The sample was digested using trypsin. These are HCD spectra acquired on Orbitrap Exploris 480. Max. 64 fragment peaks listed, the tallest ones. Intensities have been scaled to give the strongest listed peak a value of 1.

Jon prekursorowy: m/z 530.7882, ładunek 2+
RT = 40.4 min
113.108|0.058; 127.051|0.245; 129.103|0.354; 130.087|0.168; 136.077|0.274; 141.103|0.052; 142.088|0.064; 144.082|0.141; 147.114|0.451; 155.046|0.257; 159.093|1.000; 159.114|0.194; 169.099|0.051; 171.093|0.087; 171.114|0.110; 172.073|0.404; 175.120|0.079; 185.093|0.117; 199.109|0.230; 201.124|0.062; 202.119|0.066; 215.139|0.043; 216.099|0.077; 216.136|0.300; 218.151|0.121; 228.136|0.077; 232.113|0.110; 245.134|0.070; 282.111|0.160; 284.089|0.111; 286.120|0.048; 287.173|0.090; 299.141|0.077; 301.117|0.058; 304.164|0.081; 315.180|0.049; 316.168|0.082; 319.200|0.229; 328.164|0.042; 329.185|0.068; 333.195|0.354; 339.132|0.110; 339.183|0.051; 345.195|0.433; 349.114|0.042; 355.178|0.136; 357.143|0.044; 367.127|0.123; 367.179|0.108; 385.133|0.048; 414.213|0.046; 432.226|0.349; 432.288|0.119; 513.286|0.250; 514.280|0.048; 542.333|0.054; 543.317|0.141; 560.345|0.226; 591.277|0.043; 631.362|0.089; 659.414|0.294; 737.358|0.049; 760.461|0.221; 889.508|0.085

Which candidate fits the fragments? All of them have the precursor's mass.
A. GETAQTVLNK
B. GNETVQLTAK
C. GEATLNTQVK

Answer: B (GNETVQLTAK). For the b and y ions, the match counts are 1 for A, 10 for B and 1 for C.

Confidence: 99%
Assignments:
| m/z | ion |
|---|---|
| 147.114 | y1 |
| 172.073 | b2 |
| 129.103 | y1-H2O |
| 659.414 | y6 |
| 155.046 | b2-NH3 |
| 319.200 | y3 |
| 560.345 | y5 |
| 760.461 | y7 |
| 130.087 | y1-NH3 |
| 543.317 | y5-NH3 |
| 218.151 | y2 |
| 432.288 | y4 |
| 284.089 | b3-NH3 |
| 889.508 | y8 |
| 329.185 | internal-TVQ |
| 201.124 | y2-NH3 |
| 301.117 | b3 |
| 542.333 | y5-H2O |